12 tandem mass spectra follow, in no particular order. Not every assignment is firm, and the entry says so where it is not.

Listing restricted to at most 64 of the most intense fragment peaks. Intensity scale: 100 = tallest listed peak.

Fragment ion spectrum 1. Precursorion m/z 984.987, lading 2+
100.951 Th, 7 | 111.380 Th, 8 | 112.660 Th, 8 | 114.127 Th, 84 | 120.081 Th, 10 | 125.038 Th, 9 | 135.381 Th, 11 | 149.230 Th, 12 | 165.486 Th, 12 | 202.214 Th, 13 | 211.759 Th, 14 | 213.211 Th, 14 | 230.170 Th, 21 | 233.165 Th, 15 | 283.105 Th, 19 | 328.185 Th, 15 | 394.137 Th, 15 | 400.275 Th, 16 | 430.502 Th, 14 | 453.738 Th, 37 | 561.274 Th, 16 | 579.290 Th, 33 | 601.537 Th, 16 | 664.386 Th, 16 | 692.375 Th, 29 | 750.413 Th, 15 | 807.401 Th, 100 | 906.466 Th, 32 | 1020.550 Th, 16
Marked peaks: none
Top candidate: no reliable match

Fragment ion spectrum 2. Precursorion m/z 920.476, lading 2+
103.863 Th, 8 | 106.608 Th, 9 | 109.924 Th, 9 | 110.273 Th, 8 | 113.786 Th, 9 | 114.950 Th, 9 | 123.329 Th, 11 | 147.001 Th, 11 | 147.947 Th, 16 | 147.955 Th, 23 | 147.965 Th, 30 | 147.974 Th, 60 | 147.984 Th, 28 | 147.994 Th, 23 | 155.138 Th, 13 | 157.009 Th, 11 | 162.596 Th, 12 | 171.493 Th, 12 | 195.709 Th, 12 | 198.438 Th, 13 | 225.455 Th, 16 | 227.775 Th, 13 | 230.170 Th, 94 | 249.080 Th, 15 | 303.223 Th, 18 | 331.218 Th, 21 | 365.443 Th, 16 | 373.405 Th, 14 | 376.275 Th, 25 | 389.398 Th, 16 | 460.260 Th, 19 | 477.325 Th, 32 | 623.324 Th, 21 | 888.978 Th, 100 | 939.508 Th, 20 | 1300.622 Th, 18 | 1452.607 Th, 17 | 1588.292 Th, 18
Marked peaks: 230.170 = tag ion | 303.223 = a1 | 331.218 = b1 | 376.275 = y1 | 460.260 = b2 | 477.325 = y2 | 623.324 = b3
Top candidate: (tmt)-TEYTITM(ox)YDTK(tmt) (0.70)

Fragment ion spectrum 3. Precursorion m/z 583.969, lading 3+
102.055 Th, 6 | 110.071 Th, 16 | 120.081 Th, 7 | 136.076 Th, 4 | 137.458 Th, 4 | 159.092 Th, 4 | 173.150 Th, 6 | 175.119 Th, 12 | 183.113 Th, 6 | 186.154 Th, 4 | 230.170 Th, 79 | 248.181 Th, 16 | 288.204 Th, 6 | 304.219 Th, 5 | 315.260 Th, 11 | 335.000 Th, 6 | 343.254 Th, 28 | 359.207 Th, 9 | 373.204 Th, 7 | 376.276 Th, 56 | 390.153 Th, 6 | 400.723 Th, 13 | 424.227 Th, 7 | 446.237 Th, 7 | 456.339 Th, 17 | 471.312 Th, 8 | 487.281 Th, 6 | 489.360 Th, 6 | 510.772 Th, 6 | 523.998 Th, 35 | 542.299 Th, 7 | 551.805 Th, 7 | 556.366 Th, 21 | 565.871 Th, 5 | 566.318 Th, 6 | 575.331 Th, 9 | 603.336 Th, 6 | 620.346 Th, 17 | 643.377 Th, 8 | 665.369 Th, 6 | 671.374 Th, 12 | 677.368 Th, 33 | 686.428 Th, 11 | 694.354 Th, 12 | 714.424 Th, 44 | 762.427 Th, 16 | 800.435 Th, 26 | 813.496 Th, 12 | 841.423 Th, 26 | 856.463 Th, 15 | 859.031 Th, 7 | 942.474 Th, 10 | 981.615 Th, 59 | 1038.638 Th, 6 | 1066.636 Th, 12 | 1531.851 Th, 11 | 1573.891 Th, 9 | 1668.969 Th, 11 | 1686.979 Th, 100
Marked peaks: none
Top candidate: not identified

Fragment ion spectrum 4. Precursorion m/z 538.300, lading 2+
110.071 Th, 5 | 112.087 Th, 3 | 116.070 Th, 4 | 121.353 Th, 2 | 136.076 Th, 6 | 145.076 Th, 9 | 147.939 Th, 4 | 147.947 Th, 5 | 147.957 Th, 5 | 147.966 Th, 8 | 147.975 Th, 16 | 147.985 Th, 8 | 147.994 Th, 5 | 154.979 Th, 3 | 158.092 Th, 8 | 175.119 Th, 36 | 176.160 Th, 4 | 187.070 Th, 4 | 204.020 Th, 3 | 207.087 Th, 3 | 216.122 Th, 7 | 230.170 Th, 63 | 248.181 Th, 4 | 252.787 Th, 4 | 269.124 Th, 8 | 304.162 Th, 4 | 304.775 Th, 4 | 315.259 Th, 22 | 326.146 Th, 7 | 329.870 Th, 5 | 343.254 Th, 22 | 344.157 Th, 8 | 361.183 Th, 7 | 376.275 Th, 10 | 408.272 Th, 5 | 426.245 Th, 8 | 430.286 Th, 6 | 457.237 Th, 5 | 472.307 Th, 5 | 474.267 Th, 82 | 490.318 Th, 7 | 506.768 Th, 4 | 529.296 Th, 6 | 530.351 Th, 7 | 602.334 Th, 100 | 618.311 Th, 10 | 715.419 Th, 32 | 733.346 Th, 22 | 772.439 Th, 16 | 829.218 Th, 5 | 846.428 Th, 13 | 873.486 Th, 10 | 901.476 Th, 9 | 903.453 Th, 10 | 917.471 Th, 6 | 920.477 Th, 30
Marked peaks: 112.087 = imm(R-17) | 158.092 = y1-17 | 175.119 = y1 | 187.070 = int(GE) | 230.170 = tag ion | 304.162 = y2 | 315.259 = a1 | 343.254 = b1 | 344.157 = y3-17 | 361.183 = y3 | 430.286 = b2 | 457.237 = y4-17 | 474.267 = y4 | 529.296 = p-18(2+) | 602.334 = b4 | 715.419 = b5 | 733.346 = y7 | 772.439 = b6 | 873.486 = a7 | 901.476 = b7
Top candidate: (tmt)-ISGDIGER (0.90)

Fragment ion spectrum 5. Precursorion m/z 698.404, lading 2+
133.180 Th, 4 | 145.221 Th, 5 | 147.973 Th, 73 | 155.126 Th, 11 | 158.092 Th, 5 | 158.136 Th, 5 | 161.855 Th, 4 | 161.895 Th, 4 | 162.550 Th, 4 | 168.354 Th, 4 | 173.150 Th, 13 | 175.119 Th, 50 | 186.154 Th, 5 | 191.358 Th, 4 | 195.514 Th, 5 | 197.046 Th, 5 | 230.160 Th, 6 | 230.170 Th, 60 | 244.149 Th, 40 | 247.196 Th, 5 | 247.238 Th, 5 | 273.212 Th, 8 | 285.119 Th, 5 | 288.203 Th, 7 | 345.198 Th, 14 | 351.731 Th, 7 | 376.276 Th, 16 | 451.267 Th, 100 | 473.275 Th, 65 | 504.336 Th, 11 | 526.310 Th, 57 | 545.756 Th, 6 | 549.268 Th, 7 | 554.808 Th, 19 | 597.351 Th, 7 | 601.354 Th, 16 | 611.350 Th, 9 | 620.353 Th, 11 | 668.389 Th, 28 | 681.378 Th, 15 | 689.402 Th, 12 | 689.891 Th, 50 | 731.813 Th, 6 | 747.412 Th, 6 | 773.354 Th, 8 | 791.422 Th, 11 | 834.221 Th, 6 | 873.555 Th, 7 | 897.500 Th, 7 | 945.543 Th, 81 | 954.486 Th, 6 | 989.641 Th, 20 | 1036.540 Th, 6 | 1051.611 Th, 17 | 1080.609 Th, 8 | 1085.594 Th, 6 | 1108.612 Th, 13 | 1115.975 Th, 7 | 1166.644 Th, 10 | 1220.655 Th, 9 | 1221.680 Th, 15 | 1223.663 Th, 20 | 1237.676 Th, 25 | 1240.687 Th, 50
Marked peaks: none
Top candidate: no peptide assigned

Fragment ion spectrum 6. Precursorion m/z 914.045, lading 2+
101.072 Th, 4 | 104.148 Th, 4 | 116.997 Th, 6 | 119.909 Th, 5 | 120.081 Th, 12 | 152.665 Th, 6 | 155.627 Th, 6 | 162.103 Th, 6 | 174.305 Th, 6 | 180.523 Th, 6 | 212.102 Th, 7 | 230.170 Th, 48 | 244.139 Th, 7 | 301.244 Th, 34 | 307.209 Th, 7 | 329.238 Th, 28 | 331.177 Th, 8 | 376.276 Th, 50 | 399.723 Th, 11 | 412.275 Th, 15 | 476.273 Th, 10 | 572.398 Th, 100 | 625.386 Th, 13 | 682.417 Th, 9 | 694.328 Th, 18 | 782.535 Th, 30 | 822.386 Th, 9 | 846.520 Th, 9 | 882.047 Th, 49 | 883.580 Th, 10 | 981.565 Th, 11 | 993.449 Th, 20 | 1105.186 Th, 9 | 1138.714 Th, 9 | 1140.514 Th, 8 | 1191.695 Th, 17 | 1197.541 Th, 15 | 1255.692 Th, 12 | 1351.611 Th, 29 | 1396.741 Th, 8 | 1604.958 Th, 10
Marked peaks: none
Top candidate: no reliable match

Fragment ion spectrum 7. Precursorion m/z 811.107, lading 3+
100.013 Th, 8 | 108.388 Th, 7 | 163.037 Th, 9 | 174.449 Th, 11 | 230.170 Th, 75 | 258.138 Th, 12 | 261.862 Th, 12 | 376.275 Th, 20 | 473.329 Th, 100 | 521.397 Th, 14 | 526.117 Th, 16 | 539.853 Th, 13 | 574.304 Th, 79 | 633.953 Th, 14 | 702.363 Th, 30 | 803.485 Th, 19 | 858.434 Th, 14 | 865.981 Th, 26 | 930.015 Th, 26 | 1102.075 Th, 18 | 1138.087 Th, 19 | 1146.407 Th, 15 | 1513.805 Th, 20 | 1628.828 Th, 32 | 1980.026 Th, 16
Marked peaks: 230.170 = tag ion | 376.275 = y1 | 473.329 = y2 | 574.304 = b3 | 702.363 = b4 | 803.485 = y6 | 858.434 = b12(2+) | 1513.805 = b10 | 1628.828 = b11
Top candidate: (tmt)-TQDQPAGNK(tmt)DDSAATPK(tmt) (0.90)

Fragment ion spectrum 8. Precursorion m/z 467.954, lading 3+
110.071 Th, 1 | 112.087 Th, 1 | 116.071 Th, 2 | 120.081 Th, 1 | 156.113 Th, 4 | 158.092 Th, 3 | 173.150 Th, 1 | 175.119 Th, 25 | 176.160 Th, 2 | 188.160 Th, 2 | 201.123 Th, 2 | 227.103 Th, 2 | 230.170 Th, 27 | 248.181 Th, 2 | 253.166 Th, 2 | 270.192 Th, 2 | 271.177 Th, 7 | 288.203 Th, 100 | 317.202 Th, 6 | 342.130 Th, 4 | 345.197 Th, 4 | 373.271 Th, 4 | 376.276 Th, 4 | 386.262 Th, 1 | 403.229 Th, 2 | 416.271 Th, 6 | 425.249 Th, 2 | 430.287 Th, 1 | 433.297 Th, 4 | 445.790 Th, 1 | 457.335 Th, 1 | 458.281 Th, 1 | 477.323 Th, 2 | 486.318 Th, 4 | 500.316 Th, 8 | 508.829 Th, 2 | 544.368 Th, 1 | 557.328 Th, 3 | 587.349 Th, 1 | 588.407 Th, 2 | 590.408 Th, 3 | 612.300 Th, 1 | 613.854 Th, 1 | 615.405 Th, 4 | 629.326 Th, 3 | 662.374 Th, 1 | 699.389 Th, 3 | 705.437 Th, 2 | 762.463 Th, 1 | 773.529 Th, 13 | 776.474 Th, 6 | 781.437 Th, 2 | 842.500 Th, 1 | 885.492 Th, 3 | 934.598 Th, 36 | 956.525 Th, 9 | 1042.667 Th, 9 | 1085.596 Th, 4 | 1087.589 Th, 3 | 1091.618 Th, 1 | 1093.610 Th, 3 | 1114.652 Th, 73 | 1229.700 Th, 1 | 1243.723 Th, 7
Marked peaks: 112.087 = imm(R-17) | 158.092 = y1-17 | 175.119 = y1 | 227.103 = int(PE) | 230.170 = tag ion | 270.192 = y2-18 | 271.177 = y2-17 | 288.203 = y2 | 317.202 = b1 | 342.130 = int(PED) | 403.229 = y3 | 416.271 = b2 | 457.335 = int(VK(tmt)) | 500.316 = b5(2+) | 612.300 = y5-17 | 629.326 = y5 | 699.389 = int(K(tmt)PED) | 773.529 = b3 | 1114.652 = b6
Top candidate: (tmt)-SVK(tmt)PEDIR (0.95)

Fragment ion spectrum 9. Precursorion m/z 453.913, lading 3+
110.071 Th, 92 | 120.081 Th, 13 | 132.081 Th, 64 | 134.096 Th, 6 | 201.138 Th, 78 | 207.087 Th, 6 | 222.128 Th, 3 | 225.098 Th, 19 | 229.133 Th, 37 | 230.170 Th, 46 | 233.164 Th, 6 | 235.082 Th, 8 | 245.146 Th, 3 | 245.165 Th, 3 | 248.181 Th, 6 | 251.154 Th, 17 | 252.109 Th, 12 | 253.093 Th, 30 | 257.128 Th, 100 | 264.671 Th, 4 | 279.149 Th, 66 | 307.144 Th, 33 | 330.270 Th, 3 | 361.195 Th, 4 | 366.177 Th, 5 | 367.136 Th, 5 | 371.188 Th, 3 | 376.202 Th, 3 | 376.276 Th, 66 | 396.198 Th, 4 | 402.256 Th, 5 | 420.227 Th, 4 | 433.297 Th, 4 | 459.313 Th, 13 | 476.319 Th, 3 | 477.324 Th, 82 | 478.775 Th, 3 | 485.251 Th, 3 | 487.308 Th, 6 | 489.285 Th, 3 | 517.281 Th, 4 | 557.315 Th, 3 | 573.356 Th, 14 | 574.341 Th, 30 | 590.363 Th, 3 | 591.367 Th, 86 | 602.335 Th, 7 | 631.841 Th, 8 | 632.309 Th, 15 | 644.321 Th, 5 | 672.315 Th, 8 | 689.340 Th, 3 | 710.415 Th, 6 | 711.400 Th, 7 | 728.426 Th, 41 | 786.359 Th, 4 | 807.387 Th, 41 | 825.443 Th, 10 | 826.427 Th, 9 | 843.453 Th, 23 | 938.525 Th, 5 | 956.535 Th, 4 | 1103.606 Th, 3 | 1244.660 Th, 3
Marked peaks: none
Top candidate: unassigned

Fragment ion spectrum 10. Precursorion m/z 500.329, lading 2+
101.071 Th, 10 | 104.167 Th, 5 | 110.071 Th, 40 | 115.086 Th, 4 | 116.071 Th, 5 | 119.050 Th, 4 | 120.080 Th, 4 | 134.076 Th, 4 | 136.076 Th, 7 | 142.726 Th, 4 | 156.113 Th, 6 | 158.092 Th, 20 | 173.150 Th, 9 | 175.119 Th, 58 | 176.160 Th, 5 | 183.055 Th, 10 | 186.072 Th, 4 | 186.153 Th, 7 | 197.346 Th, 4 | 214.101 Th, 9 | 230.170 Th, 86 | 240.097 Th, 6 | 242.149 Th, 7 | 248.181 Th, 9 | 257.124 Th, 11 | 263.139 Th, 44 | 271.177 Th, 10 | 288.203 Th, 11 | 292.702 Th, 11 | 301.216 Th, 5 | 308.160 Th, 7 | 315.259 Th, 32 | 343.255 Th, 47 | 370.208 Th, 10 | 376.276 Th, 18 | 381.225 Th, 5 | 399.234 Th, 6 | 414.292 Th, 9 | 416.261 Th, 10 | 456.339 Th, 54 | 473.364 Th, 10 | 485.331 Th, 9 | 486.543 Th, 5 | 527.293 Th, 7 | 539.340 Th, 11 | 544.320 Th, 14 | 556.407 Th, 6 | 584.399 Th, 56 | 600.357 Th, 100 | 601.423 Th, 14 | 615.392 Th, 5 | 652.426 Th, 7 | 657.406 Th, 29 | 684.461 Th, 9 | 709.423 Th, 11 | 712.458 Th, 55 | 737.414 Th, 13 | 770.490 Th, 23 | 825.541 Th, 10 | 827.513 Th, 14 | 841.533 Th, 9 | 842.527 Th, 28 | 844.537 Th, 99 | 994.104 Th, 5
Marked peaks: 101.071 = imm(Q) | 158.092 = y1-17 | 175.119 = y1 | 230.170 = tag ion | 242.149 = int(LAG) | 257.124 = int(AGQ) | 271.177 = y2-17 | 288.203 = y2 | 315.259 = a1 | 343.255 = b1 | 370.208 = int(LAGQ) | 399.234 = y3-17 | 416.261 = y3 | 456.339 = b2 | 527.293 = y5-17 | 544.320 = y5 | 584.399 = b4 | 657.406 = y6 | 684.461 = a5 | 712.458 = b5 | 825.541 = b6
Top candidate: (tmt)-ILAGQIR (0.50)

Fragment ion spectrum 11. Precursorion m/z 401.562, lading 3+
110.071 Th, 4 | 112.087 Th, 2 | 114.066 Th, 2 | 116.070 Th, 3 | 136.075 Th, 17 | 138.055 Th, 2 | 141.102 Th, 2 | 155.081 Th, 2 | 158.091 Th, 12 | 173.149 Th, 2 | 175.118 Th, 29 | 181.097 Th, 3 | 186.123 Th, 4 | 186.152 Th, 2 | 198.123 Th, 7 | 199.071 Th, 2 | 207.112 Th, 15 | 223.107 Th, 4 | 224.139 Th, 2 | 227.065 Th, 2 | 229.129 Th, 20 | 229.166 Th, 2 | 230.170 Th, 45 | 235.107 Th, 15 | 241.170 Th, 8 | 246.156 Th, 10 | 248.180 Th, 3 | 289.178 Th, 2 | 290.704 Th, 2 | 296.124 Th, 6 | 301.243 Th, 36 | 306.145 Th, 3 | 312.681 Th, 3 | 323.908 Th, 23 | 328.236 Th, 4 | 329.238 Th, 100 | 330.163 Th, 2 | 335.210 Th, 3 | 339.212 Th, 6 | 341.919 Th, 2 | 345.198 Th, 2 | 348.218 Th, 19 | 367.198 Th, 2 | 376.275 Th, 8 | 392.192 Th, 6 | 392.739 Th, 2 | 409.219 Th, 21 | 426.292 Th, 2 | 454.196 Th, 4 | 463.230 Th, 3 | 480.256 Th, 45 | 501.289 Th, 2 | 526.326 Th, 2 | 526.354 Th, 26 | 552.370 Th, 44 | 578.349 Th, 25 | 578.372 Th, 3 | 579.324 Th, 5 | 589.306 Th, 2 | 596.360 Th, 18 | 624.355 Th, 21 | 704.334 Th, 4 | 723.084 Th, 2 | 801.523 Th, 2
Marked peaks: none
Top candidate: unidentified

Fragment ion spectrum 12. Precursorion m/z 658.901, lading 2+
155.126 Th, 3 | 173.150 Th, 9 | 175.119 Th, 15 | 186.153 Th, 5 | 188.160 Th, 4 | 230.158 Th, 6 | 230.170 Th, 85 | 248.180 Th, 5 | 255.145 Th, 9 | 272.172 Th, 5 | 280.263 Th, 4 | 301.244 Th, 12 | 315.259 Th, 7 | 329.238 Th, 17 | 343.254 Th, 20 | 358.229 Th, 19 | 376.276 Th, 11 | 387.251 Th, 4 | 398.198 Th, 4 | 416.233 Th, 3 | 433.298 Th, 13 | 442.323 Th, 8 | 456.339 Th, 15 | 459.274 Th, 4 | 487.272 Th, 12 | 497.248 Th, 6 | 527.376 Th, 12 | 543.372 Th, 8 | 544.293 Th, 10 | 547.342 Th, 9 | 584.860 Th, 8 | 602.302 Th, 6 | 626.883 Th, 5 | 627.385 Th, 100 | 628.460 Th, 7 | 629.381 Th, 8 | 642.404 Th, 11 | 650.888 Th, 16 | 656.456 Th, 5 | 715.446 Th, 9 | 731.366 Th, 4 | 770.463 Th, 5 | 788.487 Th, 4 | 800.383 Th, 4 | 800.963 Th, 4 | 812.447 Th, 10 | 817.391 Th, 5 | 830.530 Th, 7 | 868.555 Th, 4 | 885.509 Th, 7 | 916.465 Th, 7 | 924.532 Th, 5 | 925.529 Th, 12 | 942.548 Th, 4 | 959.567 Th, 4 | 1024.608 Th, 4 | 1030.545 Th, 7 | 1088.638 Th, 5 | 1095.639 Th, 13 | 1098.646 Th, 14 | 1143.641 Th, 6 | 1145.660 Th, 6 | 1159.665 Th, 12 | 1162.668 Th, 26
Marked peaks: 230.170 = tag ion | 358.229 = b1 | 376.276 = y1 | 433.298 = y2 | 459.274 = a2 | 487.272 = b2 | 544.293 = b3 | 547.342 = y3 | 770.463 = b5 | 830.530 = y6 | 942.548 = y7-17 | 959.567 = y7
Top candidate: (tmt)-QEGILNGK(tmt) (0.75)

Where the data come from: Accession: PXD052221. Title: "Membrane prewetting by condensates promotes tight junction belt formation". Sample source (organism): Canis lupus familiaris. Protein digestion was performed with trypsin. Instrument for these spectra: Orbitrap Fusion Lumos.